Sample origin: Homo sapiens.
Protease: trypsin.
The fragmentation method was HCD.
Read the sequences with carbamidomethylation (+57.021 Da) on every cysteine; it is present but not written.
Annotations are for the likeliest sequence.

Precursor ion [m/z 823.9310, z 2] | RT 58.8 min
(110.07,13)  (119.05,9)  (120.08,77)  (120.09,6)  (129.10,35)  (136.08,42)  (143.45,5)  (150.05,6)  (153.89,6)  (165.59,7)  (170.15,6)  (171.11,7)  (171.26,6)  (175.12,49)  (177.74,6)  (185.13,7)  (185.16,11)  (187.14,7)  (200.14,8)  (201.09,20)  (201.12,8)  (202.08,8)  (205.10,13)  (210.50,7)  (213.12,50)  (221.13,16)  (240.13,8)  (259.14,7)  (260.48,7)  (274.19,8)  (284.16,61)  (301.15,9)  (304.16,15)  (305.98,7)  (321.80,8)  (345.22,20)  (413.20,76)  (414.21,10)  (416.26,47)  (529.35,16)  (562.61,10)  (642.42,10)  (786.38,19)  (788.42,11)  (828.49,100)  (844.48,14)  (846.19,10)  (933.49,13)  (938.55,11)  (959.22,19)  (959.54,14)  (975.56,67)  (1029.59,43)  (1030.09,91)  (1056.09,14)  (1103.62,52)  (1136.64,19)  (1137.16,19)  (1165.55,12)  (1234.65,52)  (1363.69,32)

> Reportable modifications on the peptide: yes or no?
Yes. Reportable: acetylation on the N-terminus.

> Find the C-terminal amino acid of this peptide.
That is arginine (R).

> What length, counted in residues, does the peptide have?
15 residues long.

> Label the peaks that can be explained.
175.12: y1, 274.19: y2, 345.22: y3, 416.26: y4, 529.35: y5, 642.42: y6, 828.49: y8, 975.56: y9, 1103.62: y10, 1234.65: y11, 1363.69: y12, 213.12: b2, 284.16: b3, 413.20: b4, 185.13: a2, 171.11: int VA, 201.09: int AE, 205.10: int FG, 120.08: imm F

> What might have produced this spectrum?
(ac)-AVAEMQFGELLAAVR
Probability correct: 0.99

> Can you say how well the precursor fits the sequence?
The m/z calculates to 823.9322, so the error is -1.4 ppm.

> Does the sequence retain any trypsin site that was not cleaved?
No missed sites.

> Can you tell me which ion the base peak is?
m/z 828.49 is identified as y8, representing the last 8 residues (GELLAAVR), charge 1+.